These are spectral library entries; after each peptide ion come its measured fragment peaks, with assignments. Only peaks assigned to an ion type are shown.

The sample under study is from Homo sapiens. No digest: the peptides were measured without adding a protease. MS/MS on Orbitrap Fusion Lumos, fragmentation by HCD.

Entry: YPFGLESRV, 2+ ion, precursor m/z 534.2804
120.081 32 imm(F)
136.076 40 imm(Y)
205.097 2 int. FG
217.134 22 int. PF-CO
233.128 27 a2
245.128 9 int. PF
261.123 19 b2
302.150 5 int. PFG
361.219 12 y3
408.191 4 b3
415.233 2 int. PFGL
443.743 2 y8-H2O(2+)
452.748 92 y8(2+)
465.214 3 b4
490.262 14 y4
525.766 5 parent-NH3(2+)
603.348 10 y5
660.368 85 y6
807.436 100 y7
904.492 27 y8
How sure: confident, 98%